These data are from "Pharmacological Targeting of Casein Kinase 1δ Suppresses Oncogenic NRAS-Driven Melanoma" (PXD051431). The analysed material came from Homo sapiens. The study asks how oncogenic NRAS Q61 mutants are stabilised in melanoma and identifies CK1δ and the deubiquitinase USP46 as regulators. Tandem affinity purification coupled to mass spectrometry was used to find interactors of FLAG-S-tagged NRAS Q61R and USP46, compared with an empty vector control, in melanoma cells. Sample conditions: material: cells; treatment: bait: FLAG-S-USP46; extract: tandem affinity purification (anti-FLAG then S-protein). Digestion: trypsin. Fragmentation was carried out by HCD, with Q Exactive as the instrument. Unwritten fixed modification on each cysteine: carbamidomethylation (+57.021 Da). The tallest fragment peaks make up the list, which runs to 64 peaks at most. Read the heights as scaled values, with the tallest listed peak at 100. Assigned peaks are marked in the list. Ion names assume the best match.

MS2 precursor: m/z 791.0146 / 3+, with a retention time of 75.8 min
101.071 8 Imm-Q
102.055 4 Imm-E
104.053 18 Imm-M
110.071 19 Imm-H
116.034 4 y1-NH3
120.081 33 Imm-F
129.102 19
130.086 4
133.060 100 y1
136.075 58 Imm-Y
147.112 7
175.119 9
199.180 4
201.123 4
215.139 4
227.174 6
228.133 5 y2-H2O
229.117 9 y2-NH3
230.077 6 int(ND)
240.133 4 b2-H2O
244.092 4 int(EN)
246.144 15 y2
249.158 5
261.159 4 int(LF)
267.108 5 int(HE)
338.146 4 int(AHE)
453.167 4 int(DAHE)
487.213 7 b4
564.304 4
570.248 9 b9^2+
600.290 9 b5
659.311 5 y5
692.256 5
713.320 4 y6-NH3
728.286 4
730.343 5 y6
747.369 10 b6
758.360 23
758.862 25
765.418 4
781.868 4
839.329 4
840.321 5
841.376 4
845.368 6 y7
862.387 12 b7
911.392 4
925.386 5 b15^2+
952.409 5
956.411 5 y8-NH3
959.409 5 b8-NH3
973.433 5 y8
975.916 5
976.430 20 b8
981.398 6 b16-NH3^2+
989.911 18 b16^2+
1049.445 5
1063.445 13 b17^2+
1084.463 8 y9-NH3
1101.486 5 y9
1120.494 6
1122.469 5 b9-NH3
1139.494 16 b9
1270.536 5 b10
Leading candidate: KENDLFDNYMQQDAHEFLN
How sure: 0.99
Modifications: none
Formula: C103H147N27O36S
Monoisotopic mass: 2370.0223 Da
Precursor mass error: -0.1 ppm
Bonds covered: 15 of 18
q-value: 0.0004
Protein: Ubiquitin carboxyl-terminal hydrolase 46 (USP46, P62068)
Location: 108-126
Taxon: Homo sapiens